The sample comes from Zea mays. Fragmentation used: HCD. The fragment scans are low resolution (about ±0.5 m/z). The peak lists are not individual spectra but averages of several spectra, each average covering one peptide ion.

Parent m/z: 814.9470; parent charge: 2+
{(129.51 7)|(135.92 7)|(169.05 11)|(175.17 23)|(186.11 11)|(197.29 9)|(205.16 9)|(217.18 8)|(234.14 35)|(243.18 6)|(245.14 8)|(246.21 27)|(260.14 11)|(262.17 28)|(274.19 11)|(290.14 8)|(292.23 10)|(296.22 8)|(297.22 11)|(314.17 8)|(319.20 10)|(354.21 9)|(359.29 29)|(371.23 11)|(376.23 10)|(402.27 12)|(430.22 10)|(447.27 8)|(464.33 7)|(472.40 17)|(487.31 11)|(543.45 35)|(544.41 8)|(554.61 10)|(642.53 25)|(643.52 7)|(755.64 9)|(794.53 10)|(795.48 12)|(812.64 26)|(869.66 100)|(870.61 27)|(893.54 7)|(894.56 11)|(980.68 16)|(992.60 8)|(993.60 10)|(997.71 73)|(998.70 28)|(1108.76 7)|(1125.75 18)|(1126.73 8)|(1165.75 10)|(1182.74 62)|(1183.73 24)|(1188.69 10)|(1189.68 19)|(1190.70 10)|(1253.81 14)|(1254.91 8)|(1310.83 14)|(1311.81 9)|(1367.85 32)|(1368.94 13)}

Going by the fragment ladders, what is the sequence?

Since the precursor at m/z 814.9470 has charge 2+, its neutral mass is 1627.879 Da.

y ions: C-terminus first, starting mass water plus a proton (19.018):
y1 175.17: +156.15 = R
y2 246.21: +71.04 = A
y3 359.29: +113.08 = L/I
y4 472.40: +113.11 = L/I
y5 543.45: +71.05 = A
y6 642.53: +99.08 = V
y7 755.64: +113.11 = L/I
y8 812.64: +57.00 = G
y9 869.66: +57.02 = G
y10 997.71: +128.05 = K/Q
y11 1125.75: +128.04 = K/Q
y12 1182.74: +56.99 = G
y13 1253.81: +71.07 = A
y14 1310.83: +57.02 = G
y15 1367.85: +57.02 = G
What remains between the final y ion and the whole peptide (MH+)? 261.04 = perhaps F + N, or M(+15.99) + N (order unknown)

b ladder, starting at 1.007 for a proton, read from the N-terminus:
b2 262.17: +261.16 = perhaps F + N, or M(+15.99) + N (order unknown)
b3 319.20: +57.03 = G
b4 376.23: +57.03 = G
b5 447.27: +71.04 = A

Putting the steps together: [gap 261.16]GGAG(K/Q)(K/Q)GGLVALLAR. This is not a full sequence. Mass does not tell L from I, so L stands for either.

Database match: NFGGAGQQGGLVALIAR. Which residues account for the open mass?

261.16 = NF (calculated 261.111)
Calculated mass 1627.879 Da; observed 1627.879 Da.

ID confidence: 0.99
Peaks accounted for:
mz,ion
869.66,y9
997.71,y10
1182.74,y12
234.14,a2
543.45,y5
1367.85,y15
359.29,y3
262.17,b2
998.70,y10+i
246.21,y2
870.61,y9+i
812.64,y8
642.53,y6
1183.73,y12+i
175.17,y1
1125.75,y11
472.40,y4
980.68,y10-NH3
1253.81,y13
1310.83,y14
1368.94,y15+i
487.31,b6-NH3
430.22,b5-NH3
1165.75,y12-NH3
319.20,b3
376.23,b4
755.64,y7
1311.81,y14+i
447.27,b5
245.14,b2-NH3
544.41,y5+i
1126.73,y11+i
1254.91,y13+i
1108.76,y11-NH3
643.52,y6+i